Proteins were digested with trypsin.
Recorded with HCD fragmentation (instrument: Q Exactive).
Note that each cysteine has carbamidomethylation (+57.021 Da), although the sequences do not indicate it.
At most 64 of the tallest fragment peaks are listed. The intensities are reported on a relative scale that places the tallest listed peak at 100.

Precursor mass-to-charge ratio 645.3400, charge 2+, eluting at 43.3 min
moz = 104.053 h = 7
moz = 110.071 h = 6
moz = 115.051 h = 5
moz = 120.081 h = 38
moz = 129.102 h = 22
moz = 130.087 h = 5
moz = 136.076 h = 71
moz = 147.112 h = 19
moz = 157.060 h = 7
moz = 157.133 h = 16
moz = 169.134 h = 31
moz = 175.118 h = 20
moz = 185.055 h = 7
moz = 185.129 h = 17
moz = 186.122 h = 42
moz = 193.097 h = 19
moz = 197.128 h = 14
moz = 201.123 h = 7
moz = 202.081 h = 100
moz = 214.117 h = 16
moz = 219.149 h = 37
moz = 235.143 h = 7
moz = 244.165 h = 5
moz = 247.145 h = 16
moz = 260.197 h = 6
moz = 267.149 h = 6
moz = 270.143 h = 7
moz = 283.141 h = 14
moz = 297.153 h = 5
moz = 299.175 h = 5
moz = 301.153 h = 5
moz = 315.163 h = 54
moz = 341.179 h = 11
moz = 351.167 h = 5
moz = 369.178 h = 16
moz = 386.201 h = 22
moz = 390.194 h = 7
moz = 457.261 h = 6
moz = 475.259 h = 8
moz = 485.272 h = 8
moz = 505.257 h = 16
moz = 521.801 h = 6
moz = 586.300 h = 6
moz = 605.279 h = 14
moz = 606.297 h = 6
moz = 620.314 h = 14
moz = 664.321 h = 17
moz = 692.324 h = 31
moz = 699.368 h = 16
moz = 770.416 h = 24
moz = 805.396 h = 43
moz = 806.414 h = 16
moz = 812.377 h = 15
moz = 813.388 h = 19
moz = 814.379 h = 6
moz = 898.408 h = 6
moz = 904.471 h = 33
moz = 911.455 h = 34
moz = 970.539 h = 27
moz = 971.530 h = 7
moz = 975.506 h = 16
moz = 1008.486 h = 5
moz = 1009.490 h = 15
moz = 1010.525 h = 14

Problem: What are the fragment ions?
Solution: 147.112 [y1 +K] | 390.194 [y3 +NE] | 605.279 [y5 +SQ] | 692.324 [y6 +S] | 805.396 [y7 +I] | 904.471 [y8 +V] | 975.506 [y9 +A] | 202.081 [b2 +SN] | 315.163 [b3 +L] | 386.201 [b4 +A] | 485.272 [b5 +V] | 129.102 [y1-H2O] | 130.087 [y1-NH3] | 185.055 [b2-NH3] | 297.153 [b3-H2O] | 369.178 [b4-NH3]

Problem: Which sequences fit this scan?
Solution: SNLAVISSQNEK - firm